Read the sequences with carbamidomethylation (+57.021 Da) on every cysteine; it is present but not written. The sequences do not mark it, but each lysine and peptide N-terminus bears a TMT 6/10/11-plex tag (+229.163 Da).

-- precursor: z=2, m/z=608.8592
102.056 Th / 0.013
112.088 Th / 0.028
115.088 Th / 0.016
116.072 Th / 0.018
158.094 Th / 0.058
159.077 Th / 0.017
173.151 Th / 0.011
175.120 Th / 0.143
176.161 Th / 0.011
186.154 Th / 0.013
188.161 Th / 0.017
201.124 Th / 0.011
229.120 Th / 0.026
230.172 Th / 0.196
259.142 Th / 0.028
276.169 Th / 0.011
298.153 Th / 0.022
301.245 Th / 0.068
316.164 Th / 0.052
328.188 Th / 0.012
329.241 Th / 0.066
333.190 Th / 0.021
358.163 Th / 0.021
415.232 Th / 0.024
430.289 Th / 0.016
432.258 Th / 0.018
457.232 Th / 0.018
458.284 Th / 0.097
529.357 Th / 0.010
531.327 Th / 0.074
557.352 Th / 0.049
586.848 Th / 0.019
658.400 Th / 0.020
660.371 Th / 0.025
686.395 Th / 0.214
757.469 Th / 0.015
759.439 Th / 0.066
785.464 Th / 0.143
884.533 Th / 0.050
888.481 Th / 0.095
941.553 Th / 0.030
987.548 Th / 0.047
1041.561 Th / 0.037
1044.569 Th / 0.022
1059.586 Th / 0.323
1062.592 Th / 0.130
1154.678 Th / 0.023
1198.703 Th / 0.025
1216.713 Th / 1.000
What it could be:
#1 VEVEVVGTR (0.99)
Modifications: only the fixed ones; Precursor mass error: +1.0 ppm; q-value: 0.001; Organism: Cupriavidus necator
Fragment annotation:
102.056 Th / 0.013 <Imm-E>
112.088 Th / 0.028 <Imm-R-NH3>
115.088 Th / 0.016 <none>
116.072 Th / 0.018 <none>
158.094 Th / 0.058 <y1-NH3>
159.077 Th / 0.017 <none>
173.151 Th / 0.011 <none>
175.120 Th / 0.143 <y1>
176.161 Th / 0.011 <none>
186.154 Th / 0.013 <none>
188.161 Th / 0.017 <none>
201.124 Th / 0.011 <none>
229.120 Th / 0.026 <none>
230.172 Th / 0.196 <intact tag>
259.142 Th / 0.028 <y2-NH3>
276.169 Th / 0.011 <y2>
298.153 Th / 0.022 <none>
301.245 Th / 0.068 <a1>
316.164 Th / 0.052 <y3-NH3>
328.188 Th / 0.012 <internal VEV>
329.241 Th / 0.066 <b1>
333.190 Th / 0.021 <y3>
358.163 Th / 0.021 <internal EVE>
415.232 Th / 0.024 <y4-NH3>
430.289 Th / 0.016 <a2>
432.258 Th / 0.018 <y4>
457.232 Th / 0.018 <internal EVEV>
458.284 Th / 0.097 <b2>
529.357 Th / 0.010 <a3>
531.327 Th / 0.074 <y5>
557.352 Th / 0.049 <b3>
586.848 Th / 0.019 <none>
658.400 Th / 0.020 <a4>
660.371 Th / 0.025 <y6>
686.395 Th / 0.214 <b4>
757.469 Th / 0.015 <a5>
759.439 Th / 0.066 <y7>
785.464 Th / 0.143 <b5>
884.533 Th / 0.050 <b6>
888.481 Th / 0.095 <y8>
941.553 Th / 0.030 <b7>
987.548 Th / 0.047 <none>
1041.561 Th / 0.037 <none>
1044.569 Th / 0.022 <none>
1059.586 Th / 0.323 <none>
1062.592 Th / 0.130 <none>
1154.678 Th / 0.023 <none>
1198.703 Th / 0.025 <none>
1216.713 Th / 1.000 <precursor>

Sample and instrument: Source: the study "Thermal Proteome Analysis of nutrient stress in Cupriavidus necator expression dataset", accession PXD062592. The material is from Cupriavidus necator H16. The sample: strain: H16; material: cells. Peptides were produced with trypsin as the protease. Source instrument: Q Exactive. The software merged each recognised isotope cluster into one peak at charge 1.